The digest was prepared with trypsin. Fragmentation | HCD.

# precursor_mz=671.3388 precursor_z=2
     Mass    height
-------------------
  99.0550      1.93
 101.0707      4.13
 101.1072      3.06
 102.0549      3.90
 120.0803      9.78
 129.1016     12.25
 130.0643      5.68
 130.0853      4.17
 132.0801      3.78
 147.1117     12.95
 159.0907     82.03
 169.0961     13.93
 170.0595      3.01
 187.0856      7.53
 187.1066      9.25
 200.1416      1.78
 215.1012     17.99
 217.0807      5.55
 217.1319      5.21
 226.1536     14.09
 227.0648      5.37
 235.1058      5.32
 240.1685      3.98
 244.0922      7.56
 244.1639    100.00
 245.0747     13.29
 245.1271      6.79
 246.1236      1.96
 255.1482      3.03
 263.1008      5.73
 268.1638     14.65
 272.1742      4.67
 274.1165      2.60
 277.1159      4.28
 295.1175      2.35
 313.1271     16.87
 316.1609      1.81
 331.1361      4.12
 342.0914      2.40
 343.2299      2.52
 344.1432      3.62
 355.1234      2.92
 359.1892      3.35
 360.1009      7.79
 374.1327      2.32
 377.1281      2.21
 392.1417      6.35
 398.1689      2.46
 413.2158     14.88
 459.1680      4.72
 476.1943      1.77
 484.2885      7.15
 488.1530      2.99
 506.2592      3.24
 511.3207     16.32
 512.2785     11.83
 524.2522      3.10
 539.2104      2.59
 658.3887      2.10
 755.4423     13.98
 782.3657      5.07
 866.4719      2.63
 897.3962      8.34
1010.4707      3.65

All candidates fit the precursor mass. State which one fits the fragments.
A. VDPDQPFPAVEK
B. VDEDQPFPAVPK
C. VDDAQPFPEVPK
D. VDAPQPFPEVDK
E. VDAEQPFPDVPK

Best fit: B
A count of matched b and y ions gives 2 for A, 9 for B, 4 for C, 2 for D and 4 for E.

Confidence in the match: confident, 99%
Ions assigned:
m/z 101.0707: immonium Q
m/z 101.1072: immonium K
m/z 102.0549: immonium E
m/z 120.0803: immonium F
m/z 129.1016: y1-H2O
m/z 130.0853: y1-NH3
m/z 147.1117: y1
m/z 187.1066: a2
m/z 215.1012: b2
m/z 226.1536: y2-H2O
m/z 244.1639: y2
m/z 268.1638: internal PAV
m/z 316.1609: internal FPA
m/z 342.0914: internal DED-H2O
m/z 343.2299: y3
m/z 344.1432: b3
m/z 360.1009: internal DED
m/z 413.2158: internal PFPA
m/z 459.1680: b4
m/z 511.3207: y5
m/z 658.3887: y6
m/z 755.4423: y7
m/z 866.4719: y8-NH3